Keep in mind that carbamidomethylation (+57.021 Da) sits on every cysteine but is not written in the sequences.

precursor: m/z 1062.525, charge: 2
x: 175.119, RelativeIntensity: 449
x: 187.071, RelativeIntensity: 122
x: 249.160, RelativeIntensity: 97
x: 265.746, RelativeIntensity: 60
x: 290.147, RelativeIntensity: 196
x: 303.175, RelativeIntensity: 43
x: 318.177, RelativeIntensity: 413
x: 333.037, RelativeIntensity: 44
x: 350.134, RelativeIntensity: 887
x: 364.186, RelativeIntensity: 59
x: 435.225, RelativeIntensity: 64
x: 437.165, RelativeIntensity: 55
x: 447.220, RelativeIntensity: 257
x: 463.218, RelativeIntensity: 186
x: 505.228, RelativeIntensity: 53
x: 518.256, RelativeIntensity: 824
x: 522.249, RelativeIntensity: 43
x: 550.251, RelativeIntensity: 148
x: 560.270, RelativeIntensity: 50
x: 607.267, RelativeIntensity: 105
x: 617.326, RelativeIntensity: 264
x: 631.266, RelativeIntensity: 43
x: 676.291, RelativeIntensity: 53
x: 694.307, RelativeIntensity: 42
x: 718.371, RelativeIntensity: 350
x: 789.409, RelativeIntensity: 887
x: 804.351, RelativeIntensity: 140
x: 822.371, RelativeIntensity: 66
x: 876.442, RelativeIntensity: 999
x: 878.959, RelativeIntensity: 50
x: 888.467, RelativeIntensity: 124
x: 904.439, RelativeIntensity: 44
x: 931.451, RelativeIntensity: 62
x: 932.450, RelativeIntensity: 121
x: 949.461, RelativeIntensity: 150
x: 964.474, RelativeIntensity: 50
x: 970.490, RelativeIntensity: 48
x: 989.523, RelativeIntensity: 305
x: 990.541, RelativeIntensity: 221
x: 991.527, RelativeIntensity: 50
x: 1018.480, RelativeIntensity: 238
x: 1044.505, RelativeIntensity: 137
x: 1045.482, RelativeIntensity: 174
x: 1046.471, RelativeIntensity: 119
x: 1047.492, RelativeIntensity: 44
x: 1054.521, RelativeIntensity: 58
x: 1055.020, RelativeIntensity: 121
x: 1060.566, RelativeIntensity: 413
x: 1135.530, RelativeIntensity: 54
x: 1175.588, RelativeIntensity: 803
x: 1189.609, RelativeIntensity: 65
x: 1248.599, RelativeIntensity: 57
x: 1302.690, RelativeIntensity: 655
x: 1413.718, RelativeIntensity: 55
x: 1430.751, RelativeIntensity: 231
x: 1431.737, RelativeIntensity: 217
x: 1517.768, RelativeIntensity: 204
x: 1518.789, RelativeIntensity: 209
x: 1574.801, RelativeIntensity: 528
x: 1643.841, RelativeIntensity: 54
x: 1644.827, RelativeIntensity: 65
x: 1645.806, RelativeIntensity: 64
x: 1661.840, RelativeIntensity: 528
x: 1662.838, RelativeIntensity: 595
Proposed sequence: none found

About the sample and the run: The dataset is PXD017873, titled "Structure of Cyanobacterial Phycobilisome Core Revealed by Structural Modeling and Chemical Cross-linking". The origin of the sample is Synechocystis sp. PCC 6803 substr. GT-S. The sample: treatment: BS3 chemical cross-linking. Digest: trypsin. MS used: Q Exactive HF.